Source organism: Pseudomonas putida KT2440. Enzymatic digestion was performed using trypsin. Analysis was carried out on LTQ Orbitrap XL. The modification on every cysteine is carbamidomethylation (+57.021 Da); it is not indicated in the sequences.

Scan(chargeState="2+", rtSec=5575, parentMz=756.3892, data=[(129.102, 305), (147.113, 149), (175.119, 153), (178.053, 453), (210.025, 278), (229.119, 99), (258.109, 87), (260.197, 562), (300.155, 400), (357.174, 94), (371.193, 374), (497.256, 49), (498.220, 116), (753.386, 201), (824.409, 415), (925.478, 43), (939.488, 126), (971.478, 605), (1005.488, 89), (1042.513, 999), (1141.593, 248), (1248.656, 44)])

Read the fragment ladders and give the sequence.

Precursor record: m/z 756.3892 | charge 2+ | neutral mass 1510.764 Da.

y ladder (C-terminus first), start = water + proton (19.018):
y1 175.119: +156.101 = R
y ion 497.256: +322.137 = an unassigned stretch
y ion 753.386: +256.130 = possibly Q + Q
y ion 824.409: +71.023 = A
y ion 971.478: +147.069 = F
y ion 1042.513: +71.035 = A
y ion 1141.593: +99.080 = V
From the final y ion to the whole peptide (MH+): 370.18 = an unassigned stretch

b ions in order from the N-terminus, measured from a proton (1.007):
b2 229.119: +228.112 = a gap (could be D + L/I, or E + V, or M + P, in either order)
b3 300.155: +71.036 = A
b4 371.193: +71.038 = A

From these steps alone: [228.112]AAVAFA[256.130][322.137]R.

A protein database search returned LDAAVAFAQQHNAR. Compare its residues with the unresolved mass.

LD accounts for the 228.112 gap (calc. 228.111).
QQ accounts for the 256.130 gap (calc. 256.117).
HNA accounts for the 322.137 gap (calc. 322.139).
Total: 1510.764 Da calculated, 1510.764 Da from the precursor.

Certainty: near certain, 99%
Matched peaks:
m/z 175.12: y1
m/z 229.12: b2
m/z 258.11: int. DAA
m/z 300.16: b3
m/z 357.17: int. DAAV
m/z 371.19: b4
m/z 497.26: y4
m/z 753.39: y6
m/z 824.41: y7
m/z 971.48: y8
m/z 1042.51: y9
m/z 1141.59: y10